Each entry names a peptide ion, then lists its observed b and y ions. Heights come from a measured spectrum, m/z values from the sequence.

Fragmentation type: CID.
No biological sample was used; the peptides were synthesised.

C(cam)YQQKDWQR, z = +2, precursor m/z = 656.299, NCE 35
BEGIN PEAKS
- [303.18,8] = y2
- [324.10,11] = b2
- [412.17,4] = b6++
- [452.16,24] = b3
- [489.26,100] = y3
- [494.75,4] = y7++
- [505.21,1] = b7++
- [569.24,6] = b8++
- [576.28,23] = y8++
- [580.22,13] = b4
- [604.28,64] = y4
- [708.31,5] = b5
- [732.38,36] = y5
- [823.34,57] = b6
- [860.44,43] = y6
- [988.50,27] = y7
- [1009.42,5] = b7
- [1137.48,10] = b8
- [1151.56,1] = y8
END PEAKS

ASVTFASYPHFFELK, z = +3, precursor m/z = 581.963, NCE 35
BEGIN PEAKS
- [195.12,1] = y3++
- [258.14,1] = b3
- [260.20,4] = y2
- [342.19,1] = y5++
- [359.19,6] = b4
- [389.24,1] = y3
- [410.72,2] = y6++
- [459.25,7] = y7++
- [506.26,4] = b5
- [531.26,1] = b10++
- [536.31,1] = y4
- [540.78,15] = y8++
- [584.30,1] = y9++
- [619.81,46] = y10++
- [664.33,2] = b7
- [678.32,1] = b12++
- [683.38,1] = y5
- [693.35,58] = y11++
- [742.85,3] = b13++
- [743.87,100] = y12++
- [793.41,49] = y13++
- [799.39,1] = b14++
- [820.44,1] = y6
- [827.39,1] = b8
- [836.92,7] = y14++
- [917.49,3] = y7
- [1080.55,1] = y8
- [1167.58,1] = y9
- [1238.62,1] = y10
END PEAKS

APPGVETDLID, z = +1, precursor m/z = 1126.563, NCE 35
BEGIN PEAKS
- [323.17,1] = b4
- [360.21,1] = y3
- [422.24,2] = b5
- [551.28,6] = b6
- [576.29,1] = y5
- [652.33,4] = b7
- [705.33,1] = y6
- [767.36,12] = b8
- [804.40,1] = y7
- [861.42,1] = y8
- [880.44,46] = b9
- [958.47,22] = y9
- [993.53,100] = b10
- [1055.53,10] = y10
END PEAKS

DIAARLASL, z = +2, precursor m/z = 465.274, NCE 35
BEGIN PEAKS
- [132.10,1] = y1
- [219.13,52] = y2
- [229.12,36] = b2
- [264.15,1] = b5++
- [280.18,1] = y5++
- [290.17,3] = y3
- [300.16,10] = b3
- [320.69,1] = b6++
- [351.22,10] = y7++
- [356.21,3] = b7++
- [371.19,6] = b4
- [399.73,19] = b8++
- [403.26,6] = y4
- [407.76,2] = y8++
- [527.29,8] = b5
- [559.36,9] = y5
- [630.39,20] = y6
- [640.38,7] = b6
- [701.43,100] = y7
- [711.41,88] = b7
- [798.45,20] = b8
- [814.51,1] = y8
END PEAKS

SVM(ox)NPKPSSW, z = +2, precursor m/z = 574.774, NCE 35
BEGIN PEAKS
- [187.11,3] = b2
- [205.10,14] = y1
- [292.13,12] = y2
- [334.14,10] = b3
- [337.17,1] = b6++
- [351.18,1] = y6++
- [379.16,1] = y3
- [408.21,1] = y7++
- [429.21,1] = b8++
- [448.19,20] = b4
- [472.73,7] = b9++
- [476.21,57] = y4
- [481.72,100] = y8++
- [531.26,3] = y9++
- [545.24,5] = b5
- [604.31,7] = y5
- [673.33,34] = b6
- [701.36,51] = y6
- [770.39,1] = b7
- [815.40,34] = y7
- [857.42,11] = b8
- [944.45,34] = b9
- [962.44,18] = y8
END PEAKS

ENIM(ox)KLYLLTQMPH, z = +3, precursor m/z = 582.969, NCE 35
BEGIN PEAKS
- [244.09,4] = b2
- [253.13,10] = y2
- [256.62,5] = y4++
- [307.14,9] = y5++
- [316.66,1] = b5++
- [357.18,4] = b3
- [363.68,20] = y6++
- [373.20,3] = b6++
- [384.17,25] = y3
- [420.23,15] = y7++
- [454.73,10] = b7++
- [504.21,9] = b4
- [511.27,32] = b8++
- [512.23,70] = y4
- [558.30,3] = y9++
- [567.82,49] = b9++
- [613.28,100] = y5
- [618.34,32] = b10++
- [622.35,6] = y10++
- [632.31,7] = b5
- [682.37,14] = b11++
- [695.86,4] = y11++
- [726.36,45] = y6
- [745.39,8] = b6
- [747.89,17] = b12++
- [752.41,5] = y12++
- [796.41,5] = b13++
- [809.43,6] = y13++
- [839.44,14] = y7
- [908.45,8] = b7
- [1002.51,2] = y8
- [1021.54,11] = b8
- [1134.62,3] = b9
- [1363.73,1] = b11
END PEAKS

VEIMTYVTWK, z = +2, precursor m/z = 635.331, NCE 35
BEGIN PEAKS
- [229.12,42] = b2
- [333.19,6] = y2
- [342.20,24] = b3
- [348.69,1] = y5++
- [399.21,1] = y6++
- [434.24,23] = y3
- [464.73,1] = y7++
- [473.24,9] = b4
- [521.28,10] = y8++
- [533.31,13] = y4
- [574.29,8] = b5
- [585.80,3] = y9++
- [696.37,27] = y5
- [737.35,7] = b6
- [797.42,50] = y6
- [836.42,11] = b7
- [928.46,62] = y7
- [937.47,3] = b8
- [1041.54,100] = y8
- [1123.55,2] = b9
- [1170.59,2] = y9
END PEAKS

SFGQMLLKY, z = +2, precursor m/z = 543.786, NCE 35
BEGIN PEAKS
- [182.08,37] = y1
- [235.11,20] = b2
- [292.13,4] = b3
- [310.18,68] = y2
- [334.20,1] = y5++
- [398.23,1] = y6++
- [420.19,11] = b4
- [423.26,23] = y3
- [426.74,3] = y7++
- [453.25,39] = b8++
- [500.27,4] = y8++
- [536.34,13] = y4
- [551.23,22] = b5
- [664.31,33] = b6
- [667.38,16] = y5
- [777.40,98] = b7
- [795.44,4] = y6
- [852.46,70] = y7
- [905.49,100] = b8
- [999.53,1] = y8
END PEAKS

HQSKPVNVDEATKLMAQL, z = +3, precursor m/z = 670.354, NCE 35
BEGIN PEAKS
- [241.13,1] = b4++
- [260.16,5] = y2
- [266.12,9] = b2
- [331.20,11] = y3
- [339.19,6] = b6++
- [352.21,1] = y6++
- [353.16,7] = b3
- [396.21,5] = b7++
- [438.25,5] = y8++
- [445.75,19] = b8++
- [462.24,4] = y4
- [481.25,8] = b4
- [502.78,4] = y9++
- [503.26,28] = b9++
- [560.29,12] = y10++
- [567.78,23] = b10++
- [575.32,14] = y5
- [578.30,18] = b5
- [603.30,44] = b11++
- [677.37,5] = b6
- [703.42,11] = y6
- [716.38,3] = y13++
- [717.87,28] = b13++
- [774.41,35] = b14++
- [791.42,8] = b7
- [804.46,58] = y7
- [839.93,84] = b15++
- [872.47,51] = y16++
- [875.45,100] = b16++
- [875.50,100] = y8
- [890.48,9] = b8
- [936.50,28] = y17++
- [939.48,51] = b17++
- [1004.54,18] = y9
- [1005.51,16] = b9
- [1119.57,15] = y10
- [1134.55,8] = b10
- [1205.59,1] = b11
- [1218.64,4] = y11
- [1306.64,1] = b12
- [1332.68,2] = y12
- [1528.80,2] = y14
END PEAKS

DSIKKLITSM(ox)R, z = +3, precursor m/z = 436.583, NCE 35
BEGIN PEAKS
- [175.12,19] = y1
- [203.07,9] = b2
- [205.10,1] = y3++
- [255.62,4] = y4++
- [286.67,1] = b5++
- [312.16,4] = y5++
- [316.15,2] = b3
- [322.15,5] = y2
- [343.22,8] = b6++
- [399.76,17] = b7++
- [432.75,1] = y7++
- [444.25,2] = b4
- [450.28,3] = b8++
- [496.80,29] = y8++
- [510.23,100] = y4
- [553.34,40] = y9++
- [567.32,3] = b10++
- [572.34,12] = b5
- [623.32,15] = y5
- [685.42,10] = b6
- [736.40,6] = y6
- [798.51,2] = b7
- [864.50,2] = y7
- [899.56,1] = b8
- [986.59,1] = b9
END PEAKS